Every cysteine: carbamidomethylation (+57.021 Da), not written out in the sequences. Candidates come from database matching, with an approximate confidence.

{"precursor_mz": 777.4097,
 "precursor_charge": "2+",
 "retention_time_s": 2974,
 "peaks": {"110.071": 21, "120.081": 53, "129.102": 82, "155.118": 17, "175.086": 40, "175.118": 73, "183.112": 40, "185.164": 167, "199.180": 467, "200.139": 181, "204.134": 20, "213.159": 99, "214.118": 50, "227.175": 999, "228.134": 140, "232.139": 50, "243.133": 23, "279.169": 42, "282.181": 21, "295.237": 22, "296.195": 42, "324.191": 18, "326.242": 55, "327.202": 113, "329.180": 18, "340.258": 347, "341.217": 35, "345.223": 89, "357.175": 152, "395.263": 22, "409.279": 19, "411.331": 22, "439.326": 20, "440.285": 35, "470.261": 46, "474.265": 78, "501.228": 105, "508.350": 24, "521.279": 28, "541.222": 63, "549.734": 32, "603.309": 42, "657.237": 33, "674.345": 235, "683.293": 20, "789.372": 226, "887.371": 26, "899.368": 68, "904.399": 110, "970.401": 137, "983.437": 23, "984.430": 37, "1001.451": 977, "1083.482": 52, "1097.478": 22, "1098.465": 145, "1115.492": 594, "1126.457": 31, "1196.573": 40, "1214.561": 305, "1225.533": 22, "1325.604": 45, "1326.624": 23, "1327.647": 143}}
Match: ILLVNPDDAEELGR
Estimated probability: 0.99
Mass error: -3.1 ppm
Backbone bonds with an ion: 12 of 13
Source protein: Probable D-lactate dehydrogenase, mitochondrial (LDHD, Q86WU2)
Position in protein: 430-443
Protein's organism: Homo sapiens
Residues the ladder does not order: none
Annotated peaks: 175.12: y1, 185.16: internal-LV-CO, 199.18: a2, 213.16: internal-LV, 214.12: internal-VN, 227.18: b2, 232.14: y2, 243.13: internal-EL, 326.24: internal-LLV, 327.20: internal-LVN, 340.26: b3, 345.22: y3, 411.33: a4, 439.33: b4, 440.29: internal-LLVN, 474.27: y4, 501.23: y9^2, 549.73: y10-NH3^2, 603.31: y5, 657.24: internal-PDDAEE, 674.35: y6, 789.37: y7, 887.37: y8-NH3, 904.40: y8, 983.44: y9-H2O, 984.43: y9-NH3, 1001.45: y9, 1097.48: y10-H2O, 1098.47: y10-NH3, 1115.49: y10, 1214.56: y11, 1327.65: y12

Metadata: The sample comes from Homo sapiens. Recorded for this sample: clinical group: histologically normal; time: adult; material: liver; extract: basic reversed-phase peptide fractionation; method: basic reversed-phase fractionation, LTQ Orbitrap Velos; fraction: 13. Fragmentation was done with HCD.